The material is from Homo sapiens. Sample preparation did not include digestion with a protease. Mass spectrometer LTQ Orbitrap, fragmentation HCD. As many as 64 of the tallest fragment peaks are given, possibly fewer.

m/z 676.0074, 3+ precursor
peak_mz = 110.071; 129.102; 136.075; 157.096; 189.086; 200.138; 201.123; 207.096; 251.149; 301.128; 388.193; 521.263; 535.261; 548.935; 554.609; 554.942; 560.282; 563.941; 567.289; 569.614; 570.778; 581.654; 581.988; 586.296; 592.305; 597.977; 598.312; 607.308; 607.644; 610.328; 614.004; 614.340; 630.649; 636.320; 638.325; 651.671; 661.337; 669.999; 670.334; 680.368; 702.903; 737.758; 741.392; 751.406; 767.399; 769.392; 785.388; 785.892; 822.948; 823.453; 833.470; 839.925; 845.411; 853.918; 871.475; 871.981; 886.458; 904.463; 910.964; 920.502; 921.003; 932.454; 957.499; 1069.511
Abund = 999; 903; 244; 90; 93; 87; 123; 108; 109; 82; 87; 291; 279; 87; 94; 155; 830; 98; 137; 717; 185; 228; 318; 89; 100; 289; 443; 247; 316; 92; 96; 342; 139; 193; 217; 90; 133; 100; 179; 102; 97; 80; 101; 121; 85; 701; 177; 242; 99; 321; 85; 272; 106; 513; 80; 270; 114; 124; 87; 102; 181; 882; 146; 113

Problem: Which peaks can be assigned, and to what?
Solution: 207.096 (y2 +ST) | 886.458 (y8) | 957.499 (y9 +A) | 785.892 (y14^2+) | 769.392 (b8) | 932.454 (b9 +Y) | 1069.511 (b10 +H) | 535.261 (b10^2+) | 570.778 (b11^2+ +A) | 785.388 (b15^2+) | 853.918 (b16^2+ +H) | 189.086 (y2-H2O) | 661.337 (b13-H2O^2+) | 845.411 (b16-NH3^2+) | 741.392 (a8) | 904.463 (a9) | 669.999 (parent-H2O^3+) | 110.071 (imm H) | 136.075 (imm Y) | 670.334 (parent-H2O^3+ 13C)

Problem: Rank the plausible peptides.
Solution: NGGARLAEYHAKATEHLST, 0.99

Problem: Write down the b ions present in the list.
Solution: b8, b9, b10, b11, b15 and b16.

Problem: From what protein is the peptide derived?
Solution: Apolipoprotein A-I (APOA1, P02647), residues 208 to 226.

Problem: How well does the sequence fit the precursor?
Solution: m/z calculated: 676.0082. Resulting error: -1.2 ppm.

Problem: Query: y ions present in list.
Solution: y2, y8, y9 and y14.